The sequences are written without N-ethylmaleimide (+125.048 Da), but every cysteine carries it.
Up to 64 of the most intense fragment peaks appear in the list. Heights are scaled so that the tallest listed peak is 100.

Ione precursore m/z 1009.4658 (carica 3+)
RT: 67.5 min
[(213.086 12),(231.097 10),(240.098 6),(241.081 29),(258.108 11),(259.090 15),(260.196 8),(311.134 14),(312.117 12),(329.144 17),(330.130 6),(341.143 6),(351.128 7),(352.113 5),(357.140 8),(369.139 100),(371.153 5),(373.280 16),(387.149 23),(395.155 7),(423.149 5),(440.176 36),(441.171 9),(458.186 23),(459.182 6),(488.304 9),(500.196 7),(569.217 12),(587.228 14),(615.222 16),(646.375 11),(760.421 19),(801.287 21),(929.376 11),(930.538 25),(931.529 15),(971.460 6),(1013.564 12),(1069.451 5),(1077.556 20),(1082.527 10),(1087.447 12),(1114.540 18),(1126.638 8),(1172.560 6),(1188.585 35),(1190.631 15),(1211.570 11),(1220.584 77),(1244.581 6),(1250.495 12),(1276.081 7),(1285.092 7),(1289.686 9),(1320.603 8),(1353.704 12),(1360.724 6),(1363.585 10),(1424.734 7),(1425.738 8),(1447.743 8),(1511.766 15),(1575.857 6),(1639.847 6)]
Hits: {"EEQAEPDGTEDADKSAYLM(ox)GLNSADLLK": "confident, 99%"}
Formula: C126H200N32O52S; Calculated monoisotopic mass: 3025.3710 Da; Error: +1.5 ppm; Intensity explained: 71%; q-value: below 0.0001; Precursor neutral mass: 3025.376 Da; Stretches of unproven order: P6-D7, G8-D13, M19-L21, S23-A24, L27-K28
Matched peaks: 213.086 internal PD | 231.097 a2 | 240.098 internal EQ-H2O | 241.081 b2-H2O | 258.108 internal EQ | 259.090 b2 | 260.196 y2 | 311.134 internal EQA-H2O | 329.144 internal EQA | 369.139 b3-H2O | 371.153 internal PDGT | 373.280 y3 | 387.149 b3 | 440.176 b4-H2O | 458.186 b4 | 488.304 y4 | 500.196 internal PDGTE | 569.217 b5-H2O | 587.228 b5 | 615.222 internal PDGTED | 646.375 y6 | 760.421 y7 | 1013.564 y10-CH4SO | 1077.556 y10 | 1114.540 y21^2 | 1126.638 y11-CH4SO | 1190.631 y11 | 1211.570 y23-H2O^2 | 1220.584 y23^2 | 1276.081 y24-H2O^2 | 1285.092 y24^2 | 1320.603 y25^2 | 1353.704 y12 | 1424.734 y13 | 1425.738 y13 isotope | 1511.766 y14 | 1575.857 y15-CH4SO | 1639.847 y15

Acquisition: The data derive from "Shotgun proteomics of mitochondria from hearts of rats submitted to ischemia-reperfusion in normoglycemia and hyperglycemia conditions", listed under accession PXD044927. The origin of the sample is Rattus norvegicus. Study of how hyperglycemia affects heart sensitivity to ischemia-reperfusion. Isolated rat hearts were perfused ex vivo with normoglycemic or hyperglycemic Krebs-Henseleit buffer and submitted to ischemia-reperfusion, and cardiac mitochondria were analysed by label-free shotgun proteomics. Recorded for this sample: material: cardiac mitochondria; treatment: ex vivo ischemia-reperfusion; medium: hyperglycemic Krebs-Henseleit buffer. enzyme=trypsin. Mass spectrometer: Q Exactive HF.